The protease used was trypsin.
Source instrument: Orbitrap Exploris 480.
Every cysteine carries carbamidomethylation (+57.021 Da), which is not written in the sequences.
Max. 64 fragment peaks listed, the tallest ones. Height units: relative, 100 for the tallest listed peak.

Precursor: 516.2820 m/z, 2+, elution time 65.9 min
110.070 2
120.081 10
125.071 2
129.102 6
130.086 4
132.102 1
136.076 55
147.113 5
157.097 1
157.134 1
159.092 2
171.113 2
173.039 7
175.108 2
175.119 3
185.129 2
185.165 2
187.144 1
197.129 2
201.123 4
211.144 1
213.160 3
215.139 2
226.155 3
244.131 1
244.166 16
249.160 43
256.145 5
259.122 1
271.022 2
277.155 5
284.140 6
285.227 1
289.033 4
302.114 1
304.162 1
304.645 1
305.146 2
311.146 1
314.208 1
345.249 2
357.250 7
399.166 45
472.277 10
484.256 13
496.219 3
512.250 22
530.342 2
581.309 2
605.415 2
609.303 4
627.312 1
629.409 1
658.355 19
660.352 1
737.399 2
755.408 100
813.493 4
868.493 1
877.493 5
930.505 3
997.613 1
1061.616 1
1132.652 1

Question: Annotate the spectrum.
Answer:
  147.11 y1
  244.17 y2
  357.25 y3
  472.28 y4
  658.36 y5
  755.41 y6
  868.49 y7
  277.16 b2
  129.10 y1-H2O
  130.09 y1-NH3
  226.16 y2-H2O
  737.40 y6-H2O
  249.16 a2
  211.14 LP internal
  256.15 PW-CO internal
  284.14 PW internal
  302.11 WD internal
  399.17 PWD internal
  512.25 LPWD internal
  609.30 PWDLP internal
  136.08 imm Y
  159.09 imm W

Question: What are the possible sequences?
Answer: YLPWDLPK, very strong, 99%
Likely also present: TTLTAAITM(+15.99)VLNKR (3+, m/z 516.96): y1 175.12, y4 530.34, y5 629.41, y7 877.49, y9 1061.62, y10 1132.65